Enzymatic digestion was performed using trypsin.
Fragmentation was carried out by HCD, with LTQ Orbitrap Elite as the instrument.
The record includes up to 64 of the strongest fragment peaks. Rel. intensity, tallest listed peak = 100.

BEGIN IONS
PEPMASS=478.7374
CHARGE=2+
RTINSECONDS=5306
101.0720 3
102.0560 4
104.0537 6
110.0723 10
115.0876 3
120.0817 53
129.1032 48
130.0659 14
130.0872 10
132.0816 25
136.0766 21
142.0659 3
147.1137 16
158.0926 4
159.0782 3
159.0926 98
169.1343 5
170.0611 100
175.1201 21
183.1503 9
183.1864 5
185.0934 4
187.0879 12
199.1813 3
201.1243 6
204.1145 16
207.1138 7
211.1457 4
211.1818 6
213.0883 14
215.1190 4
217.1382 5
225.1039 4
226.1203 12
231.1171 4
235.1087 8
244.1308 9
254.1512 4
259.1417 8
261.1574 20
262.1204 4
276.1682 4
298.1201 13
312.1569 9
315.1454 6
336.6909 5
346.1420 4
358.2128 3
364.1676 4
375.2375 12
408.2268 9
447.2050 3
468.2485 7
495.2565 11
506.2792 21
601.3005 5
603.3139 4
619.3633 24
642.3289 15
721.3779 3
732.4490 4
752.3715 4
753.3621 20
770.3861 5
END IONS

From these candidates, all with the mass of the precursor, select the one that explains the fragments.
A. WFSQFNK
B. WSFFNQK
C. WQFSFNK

Which one? C, WQFSFNK.

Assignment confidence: confident, 99%
Peak labels: y1 (147.1137), y2 (261.1574), y3 (408.2268), y4 (495.2565), y5 (642.3289), y6 (770.3861), b2 (315.1454), y1-H2O (129.1032), y1-NH3 (130.0872), y2-NH3 (244.1308), y6-H2O (752.3715), y6-NH3 (753.3621), b2-NH3 (298.1201), Q immonium (101.0720), F immonium (120.0817), W immonium (159.0926)
Probably mixed in: YKPDVPILMVTR [z=3] - y1 (175.1201), y2 (276.1682), y3 (375.2375), y4 (506.2792), b5 (603.3139), y5 (619.3633), y6 (732.4490)